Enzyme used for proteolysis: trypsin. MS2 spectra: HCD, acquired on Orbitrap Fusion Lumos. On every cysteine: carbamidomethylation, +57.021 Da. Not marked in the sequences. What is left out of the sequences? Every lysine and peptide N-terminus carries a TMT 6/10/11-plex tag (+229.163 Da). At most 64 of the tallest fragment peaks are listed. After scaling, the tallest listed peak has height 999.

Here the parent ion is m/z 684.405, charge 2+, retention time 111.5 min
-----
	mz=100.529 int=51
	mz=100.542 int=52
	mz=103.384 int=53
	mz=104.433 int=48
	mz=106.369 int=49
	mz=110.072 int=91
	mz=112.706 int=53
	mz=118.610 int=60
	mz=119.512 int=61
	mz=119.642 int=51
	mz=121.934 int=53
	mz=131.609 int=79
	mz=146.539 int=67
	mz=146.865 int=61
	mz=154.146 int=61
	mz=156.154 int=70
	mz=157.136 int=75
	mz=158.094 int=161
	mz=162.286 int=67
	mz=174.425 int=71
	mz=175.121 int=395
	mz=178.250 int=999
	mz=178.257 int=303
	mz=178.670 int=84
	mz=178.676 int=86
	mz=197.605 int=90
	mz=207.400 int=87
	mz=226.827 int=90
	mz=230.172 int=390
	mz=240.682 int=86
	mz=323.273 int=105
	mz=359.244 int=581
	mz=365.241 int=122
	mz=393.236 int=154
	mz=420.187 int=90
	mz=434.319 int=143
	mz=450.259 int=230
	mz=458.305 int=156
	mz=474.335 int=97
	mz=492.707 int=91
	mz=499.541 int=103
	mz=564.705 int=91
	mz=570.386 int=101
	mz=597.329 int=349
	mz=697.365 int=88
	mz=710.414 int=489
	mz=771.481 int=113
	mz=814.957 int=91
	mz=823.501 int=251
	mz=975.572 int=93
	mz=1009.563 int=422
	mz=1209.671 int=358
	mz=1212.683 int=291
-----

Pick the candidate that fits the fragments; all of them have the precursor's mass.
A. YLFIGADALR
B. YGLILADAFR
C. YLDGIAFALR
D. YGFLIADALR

Answer: D
b and y ions matched: 6 for A, 4 for B, 5 for C and 10 for D.

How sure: 99%
Labelled peaks:
158.094	y1-NH3
175.121	y1
230.172	tag ion
359.244	y3
365.241	a1
393.236	b1
450.259	b2
597.329	b3
710.414	b4
771.481	y7
823.501	b5
975.572	y9
1009.563	b7